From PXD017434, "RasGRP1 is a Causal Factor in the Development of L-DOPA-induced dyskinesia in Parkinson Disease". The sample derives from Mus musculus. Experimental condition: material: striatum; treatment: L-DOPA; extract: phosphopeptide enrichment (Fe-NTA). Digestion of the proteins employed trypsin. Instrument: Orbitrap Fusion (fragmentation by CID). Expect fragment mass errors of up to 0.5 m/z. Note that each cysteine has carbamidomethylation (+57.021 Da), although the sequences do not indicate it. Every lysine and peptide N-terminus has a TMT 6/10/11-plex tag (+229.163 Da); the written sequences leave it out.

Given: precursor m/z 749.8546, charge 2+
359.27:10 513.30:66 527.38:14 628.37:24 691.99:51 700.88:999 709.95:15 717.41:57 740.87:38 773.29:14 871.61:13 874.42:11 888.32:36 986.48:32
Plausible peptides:
1) EVS[Phospho]MDDHK (prob. 0.99)
Elemental formula: C54[13C]8H102N13[15N]2O23PS | Precursor error: +0.4 ppm | Source protein: Sodium/potassium-transporting ATPase subunit alpha-1 (Atp1a1, Q8VDN2) | Position in protein: 38-45 | Species: Mus musculus | Observed mass: 1497.695 Da
Fragment assignments: 700.88 p-98^2, 740.87 p-18^2, 888.32 b6-98, 986.48 b6, 628.37 y3, 527.38 b3-98, 773.29 b5-98